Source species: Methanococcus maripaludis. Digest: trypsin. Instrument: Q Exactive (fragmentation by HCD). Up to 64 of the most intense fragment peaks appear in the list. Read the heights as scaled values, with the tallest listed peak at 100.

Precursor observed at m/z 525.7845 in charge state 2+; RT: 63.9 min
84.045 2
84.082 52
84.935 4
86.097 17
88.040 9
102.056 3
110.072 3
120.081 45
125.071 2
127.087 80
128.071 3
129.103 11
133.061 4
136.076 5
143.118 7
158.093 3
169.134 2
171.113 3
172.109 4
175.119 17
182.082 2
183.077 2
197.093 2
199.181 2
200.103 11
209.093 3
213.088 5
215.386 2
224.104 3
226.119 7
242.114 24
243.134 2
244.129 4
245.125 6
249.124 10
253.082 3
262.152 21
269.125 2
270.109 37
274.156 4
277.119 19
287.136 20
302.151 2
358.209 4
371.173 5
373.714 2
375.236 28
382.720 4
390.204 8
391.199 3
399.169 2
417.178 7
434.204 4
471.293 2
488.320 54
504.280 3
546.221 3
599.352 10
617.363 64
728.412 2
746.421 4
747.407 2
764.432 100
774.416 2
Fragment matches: {"imm E-H2O": 84.045, "imm L/I": 86.097, "a_1": 88.040, "imm E": 102.056, "imm F": 120.081, "y_1-NH3": 158.093, "y_1": 175.119, "internal EL": 243.134, "y_2-NH3": 245.125, "internal FE-CO": 249.124, "y_2": 262.152, "b_2-H2O": 269.125, "b_2-NH3": 270.109, "internal FE": 277.119, "b_2": 287.136, "y_3-NH3": 358.209, "y_6-H2O^2": 373.714, "y_3": 375.236, "y_6^2": 382.720, "internal FEL": 390.204, "b_3-NH3": 417.178, "b_3": 434.204, "y_4-NH3": 471.293, "y_4": 488.320, "b_4-NH3": 546.221, "y_5-H2O": 599.352, "y_5": 617.363, "y_6-H2O": 746.421, "y_6-NH3": 747.407, "y_6": 764.432}
Possible peptides: {"DK[Carbamyl]FELLSR": 0.85}
Modifications: carbamylation on K2; Molecular formula: C46H75N13O15; Error: +3.7 ppm; Matched intensity: 65%